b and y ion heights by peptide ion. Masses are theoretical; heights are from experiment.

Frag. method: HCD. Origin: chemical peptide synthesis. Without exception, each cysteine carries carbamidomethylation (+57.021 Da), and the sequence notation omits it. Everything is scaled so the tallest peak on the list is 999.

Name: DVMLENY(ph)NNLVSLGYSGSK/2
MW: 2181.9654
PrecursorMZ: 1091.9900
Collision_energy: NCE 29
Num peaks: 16
215.103 180 b2
291.166 120 y3
346.143 400 b3
378.198 210 y4
459.227 120 b4
541.262 50 y5
598.283 460 y6
711.367 170 y7
798.399 999 y8
897.468 300 y9
1010.552 50 y10
1124.595 130 y11
1238.638 170 y12
1286.512 50 b10
1595.710 180 y14
1724.753 50 y15

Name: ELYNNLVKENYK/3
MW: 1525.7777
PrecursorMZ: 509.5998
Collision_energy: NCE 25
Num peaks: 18
147.113 120 y1
243.134 100 b2
310.176 140 y2
341.182 160 y5^2+
390.716 30 y6^2+
406.197 20 b3
424.219 220 y3
447.258 30 y7^2+
504.280 719 y8^2+
520.240 60 b4
552.290 40 b9^2+
553.262 689 y4
561.301 549 y9^2+
642.833 999 y10^2+
681.357 110 y5
699.375 50 y11^2+
1007.552 120 y8
1121.595 20 y9

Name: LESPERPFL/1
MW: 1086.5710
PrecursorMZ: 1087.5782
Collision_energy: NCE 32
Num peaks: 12
243.134 30 b2
279.170 40 y2
330.166 70 b3
376.223 220 y3
532.324 320 y4
556.261 20 b5
712.362 579 b6
758.420 150 y6
809.415 20 b7
845.452 919 y7
956.484 90 b8
974.494 999 y8

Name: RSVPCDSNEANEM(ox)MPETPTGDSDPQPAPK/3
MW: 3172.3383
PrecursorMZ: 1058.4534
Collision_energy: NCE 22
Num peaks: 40
244.166 128 y2
343.209 319 b3
412.255 149 y4
600.292 21 b5
605.291 234 y12^2+
615.762 42 b11^2+
637.367 340 y6
655.815 128 y13^2+
680.283 234 b12^2+
715.319 64 b6
753.801 361 b13^2+
768.862 999 y15^2+
802.351 21 b7
819.321 446 b14^2+
834.383 128 y16^2+
839.426 64 y8
907.900 64 y17^2+
916.394 42 b8
932.369 64 b16^2+
954.453 21 y9
972.422 42 y18^2+
982.893 383 b17^2+
1011.474 85 y10
1031.419 42 b18^2+
1045.437 64 b9
1064.962 21 y20^2+
1081.943 42 b19^2+
1116.474 149 b10
1209.575 808 y12
1230.517 128 b11
1268.997 64 b23^2+
1310.622 128 y13
1359.559 106 b12
1381.552 64 b25^2+
1465.610 64 y27^2+
1506.595 64 b13
1509.126 21 y28^2+
1536.718 595 y15
1637.635 510 b14
1964.778 42 b17

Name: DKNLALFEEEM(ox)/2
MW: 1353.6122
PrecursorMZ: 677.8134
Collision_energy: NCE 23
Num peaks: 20
166.053 549 y1
244.129 90 b2
295.096 340 y2
358.172 40 b3
424.138 190 y3
471.256 220 b4
542.293 470 b5
553.181 440 y4
595.290 30 b10^2+
620.300 10 y10^2+
655.377 999 b6
700.249 989 y5
802.446 490 b7
813.333 390 y6
884.371 180 y7
931.488 150 b8
997.455 30 y8
1060.531 110 b9
1111.498 30 y9
1189.573 160 b10

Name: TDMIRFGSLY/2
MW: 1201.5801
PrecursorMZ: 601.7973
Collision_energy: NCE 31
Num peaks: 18
182.081 999 y1
217.082 609 b2
295.165 210 y2
348.122 210 b3
382.197 20 y3
454.718 70 b8^2+
493.760 20 y8^2+
511.260 40 b9^2+
586.287 30 y5
617.308 220 b5
742.388 480 y6
764.376 40 b6
821.397 120 b7
855.472 460 y7
908.429 839 b8
986.513 709 y8
1021.514 709 b9
1101.540 190 y9

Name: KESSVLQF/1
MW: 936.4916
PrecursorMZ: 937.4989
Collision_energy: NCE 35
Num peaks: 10
166.086 80 y1
258.145 649 b2
294.145 280 y2
345.177 390 b3
407.229 90 y3
432.209 300 b4
531.277 999 b5
644.361 869 b6
680.361 20 y6
772.420 460 b7

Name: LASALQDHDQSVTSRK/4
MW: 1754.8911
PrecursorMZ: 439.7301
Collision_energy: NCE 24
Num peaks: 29
147.113 10 y1
185.128 310 b2
246.150 50 y4^2+
272.160 60 b3
295.685 20 y5^2+
339.201 20 y6^2+
343.198 30 b4
390.246 70 y3
403.230 20 y7^2+
434.213 30 y11^3+
460.743 20 y8^2+
471.908 300 y12^3+
491.294 430 y4
495.587 190 y13^3+
524.597 999 y14^3+
529.273 110 y9^2+
540.259 20 b10^2+
548.276 400 y15^3+
583.775 30 b11^2+
586.786 230 y10^2+
590.362 60 y5
633.310 20 b12^2+
650.816 390 y11^2+
677.394 70 y6
707.358 699 y12^2+
742.876 300 y13^2+
786.392 90 y14^2+
805.453 20 y7
920.480 20 y8

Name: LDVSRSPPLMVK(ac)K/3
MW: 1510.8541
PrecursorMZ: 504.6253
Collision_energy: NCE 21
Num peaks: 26
147.113 10 y1
229.118 220 b2
274.167 30 y4^2+
317.218 30 y2
328.187 20 b3
329.680 30 b6^2+
378.206 100 b7^2+
379.236 20 y6^2+
416.287 60 y3
426.732 150 b8^2+
427.762 170 y7^2+
471.278 20 y8^2+
483.274 80 b9^2+
547.327 210 y4
548.795 30 b10^2+
549.329 30 y9^2+
571.320 10 b5
592.845 330 y10^2+
642.379 999 y11^2+
658.352 120 b6
660.411 110 y5
699.892 599 y12^2+
757.464 170 y6
852.457 10 b8
854.517 10 y7
965.541 40 b9

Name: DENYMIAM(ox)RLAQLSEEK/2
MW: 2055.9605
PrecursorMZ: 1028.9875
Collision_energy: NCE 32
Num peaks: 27
147.113 444 y1
245.077 333 b2
276.155 666 y2
359.120 777 b3
405.198 278 y3
492.230 999 y4
522.183 777 b4
605.314 555 y5
653.224 444 b5
726.834 166 b12^2+
733.373 333 y6
766.308 111 b6
768.400 166 y13^2+
804.410 278 y7
849.931 166 y14^2+
906.953 278 y15^2+
917.494 111 y8
971.474 389 y16^2+
1073.595 166 y9
1140.481 111 b9
1220.630 111 y10
1291.667 333 y11
1324.602 278 b11
1404.752 166 y12
1452.661 166 b12
1535.792 111 y13
1565.745 166 b13

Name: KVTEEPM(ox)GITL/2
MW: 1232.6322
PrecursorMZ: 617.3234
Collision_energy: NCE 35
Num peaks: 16
132.102 220 y1
228.171 80 b2
233.150 999 y2
329.218 80 b3
342.682 120 b6^2+
416.199 160 b7^2+
444.710 60 b8^2+
458.261 70 b4
551.776 60 b10^2+
587.304 410 b5
647.343 90 y6
684.356 40 b6
831.392 130 b7
888.413 330 b8
1001.497 150 b9
1102.545 10 b10